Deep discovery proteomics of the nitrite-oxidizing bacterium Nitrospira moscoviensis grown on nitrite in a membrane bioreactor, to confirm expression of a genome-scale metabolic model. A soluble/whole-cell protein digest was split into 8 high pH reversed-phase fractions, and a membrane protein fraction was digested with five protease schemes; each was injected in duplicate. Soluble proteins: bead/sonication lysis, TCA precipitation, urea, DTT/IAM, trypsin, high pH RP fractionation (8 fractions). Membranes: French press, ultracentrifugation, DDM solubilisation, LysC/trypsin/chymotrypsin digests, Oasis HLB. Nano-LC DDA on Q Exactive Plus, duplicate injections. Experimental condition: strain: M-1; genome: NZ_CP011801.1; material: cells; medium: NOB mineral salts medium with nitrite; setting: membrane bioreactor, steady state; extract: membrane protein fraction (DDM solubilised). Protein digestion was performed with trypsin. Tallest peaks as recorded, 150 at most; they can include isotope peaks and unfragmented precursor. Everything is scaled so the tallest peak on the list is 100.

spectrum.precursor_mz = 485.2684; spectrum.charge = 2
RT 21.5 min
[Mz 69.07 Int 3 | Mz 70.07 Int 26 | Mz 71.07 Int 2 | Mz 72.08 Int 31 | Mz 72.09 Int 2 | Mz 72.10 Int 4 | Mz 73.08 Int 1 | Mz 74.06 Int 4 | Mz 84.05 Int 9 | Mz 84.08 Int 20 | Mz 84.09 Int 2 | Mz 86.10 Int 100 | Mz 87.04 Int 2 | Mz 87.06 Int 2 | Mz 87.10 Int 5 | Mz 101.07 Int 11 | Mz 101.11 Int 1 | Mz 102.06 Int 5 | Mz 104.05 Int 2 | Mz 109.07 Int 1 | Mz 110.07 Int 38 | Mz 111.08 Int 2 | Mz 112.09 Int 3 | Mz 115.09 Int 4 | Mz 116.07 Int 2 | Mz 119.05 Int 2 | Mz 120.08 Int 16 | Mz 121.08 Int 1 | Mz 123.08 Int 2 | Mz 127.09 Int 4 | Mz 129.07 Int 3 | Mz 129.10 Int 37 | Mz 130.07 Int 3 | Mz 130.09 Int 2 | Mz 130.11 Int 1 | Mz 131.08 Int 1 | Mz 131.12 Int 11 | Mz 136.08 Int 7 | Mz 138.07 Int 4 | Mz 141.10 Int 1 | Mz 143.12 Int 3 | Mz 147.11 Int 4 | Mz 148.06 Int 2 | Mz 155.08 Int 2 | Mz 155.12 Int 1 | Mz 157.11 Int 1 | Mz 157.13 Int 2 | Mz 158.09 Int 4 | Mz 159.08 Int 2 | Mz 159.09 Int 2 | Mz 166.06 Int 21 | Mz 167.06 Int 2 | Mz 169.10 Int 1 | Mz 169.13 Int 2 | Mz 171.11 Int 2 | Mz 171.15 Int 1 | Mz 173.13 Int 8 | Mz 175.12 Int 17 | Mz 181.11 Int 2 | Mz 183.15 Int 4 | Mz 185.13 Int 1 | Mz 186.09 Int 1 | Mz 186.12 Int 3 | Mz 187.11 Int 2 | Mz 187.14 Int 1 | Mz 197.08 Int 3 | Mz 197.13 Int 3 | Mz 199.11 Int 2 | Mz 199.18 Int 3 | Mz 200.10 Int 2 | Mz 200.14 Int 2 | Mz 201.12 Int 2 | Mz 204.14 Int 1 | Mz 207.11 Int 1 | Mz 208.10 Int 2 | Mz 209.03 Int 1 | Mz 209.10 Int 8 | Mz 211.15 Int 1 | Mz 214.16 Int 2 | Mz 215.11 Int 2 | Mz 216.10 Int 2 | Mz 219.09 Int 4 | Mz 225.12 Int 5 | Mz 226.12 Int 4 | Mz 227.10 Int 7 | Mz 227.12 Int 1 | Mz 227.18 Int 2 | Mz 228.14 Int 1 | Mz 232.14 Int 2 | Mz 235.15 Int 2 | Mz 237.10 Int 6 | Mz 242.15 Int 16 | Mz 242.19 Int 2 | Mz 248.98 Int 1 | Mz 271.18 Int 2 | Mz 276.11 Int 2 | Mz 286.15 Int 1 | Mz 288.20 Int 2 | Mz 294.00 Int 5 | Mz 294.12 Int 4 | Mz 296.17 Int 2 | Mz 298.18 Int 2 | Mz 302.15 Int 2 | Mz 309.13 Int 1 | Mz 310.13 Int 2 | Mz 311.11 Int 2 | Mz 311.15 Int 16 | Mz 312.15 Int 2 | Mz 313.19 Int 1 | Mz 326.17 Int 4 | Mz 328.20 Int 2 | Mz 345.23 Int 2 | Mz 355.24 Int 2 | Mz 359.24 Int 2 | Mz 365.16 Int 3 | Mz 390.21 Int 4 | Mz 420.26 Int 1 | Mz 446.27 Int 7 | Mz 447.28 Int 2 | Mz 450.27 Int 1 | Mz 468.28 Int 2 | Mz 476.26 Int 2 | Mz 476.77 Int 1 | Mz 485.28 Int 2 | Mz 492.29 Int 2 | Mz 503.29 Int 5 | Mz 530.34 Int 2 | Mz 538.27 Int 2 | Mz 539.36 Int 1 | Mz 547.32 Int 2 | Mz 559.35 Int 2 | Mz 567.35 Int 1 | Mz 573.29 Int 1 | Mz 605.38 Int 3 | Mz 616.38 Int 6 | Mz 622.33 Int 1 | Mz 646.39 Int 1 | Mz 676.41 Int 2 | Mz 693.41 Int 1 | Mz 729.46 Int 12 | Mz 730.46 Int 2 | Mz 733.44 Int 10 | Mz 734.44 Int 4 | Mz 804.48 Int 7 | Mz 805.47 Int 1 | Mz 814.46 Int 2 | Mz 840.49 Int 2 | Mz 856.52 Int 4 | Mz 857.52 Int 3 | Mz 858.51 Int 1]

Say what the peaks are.
86.10 (imm. L/I) | 110.07 (imm. H) | 166.06 (b1) | 175.12 (y1) | 120.08 (imm. F) | 242.15 (internal GAL) | 101.07 (internal AG-CO) | 733.44 (y7) | 209.10 (a2) | 804.48 (y8) | 237.10 (b2) | 87.10 (imm. L/I isotope) | 734.44 (y7 isotope) | 219.09 (b2-H2O) | 294.12 (b3) | 158.09 (y1-NH3) | 138.07 (a1) | 129.07 (internal AG) | 143.12 (internal LG-CO) | 112.09 (imm. R-NH3) | 365.16 (b4) | 605.38 (y5) | 492.29 (y4) | 157.13 (internal AL-CO) | 476.26 (prec-H2O(2+)) | 171.11 (internal LG) | 215.11 (y2-NH3) | 167.06 (b1 isotope) | 111.08 (imm. H isotope) | 345.23 (y3) | 676.41 (y6) | 232.14 (y2) | 276.11 (b3-H2O) | 328.20 (y3-NH3) | 200.10 (internal AGA) | 185.13 (internal AL) | 121.08 (imm. F isotope) | 313.19 (internal AGAL) | 157.11 (y1-H2O) | 476.77 (prec-H2O(2+) isotope)

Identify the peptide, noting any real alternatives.
[Formyl]-HAGALFLGR - 90%

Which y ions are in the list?
y1, y2, y3, y4, y5, y6, y7 and y8.

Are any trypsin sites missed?
Count: 0.

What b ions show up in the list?
b1, b2, b3 and b4.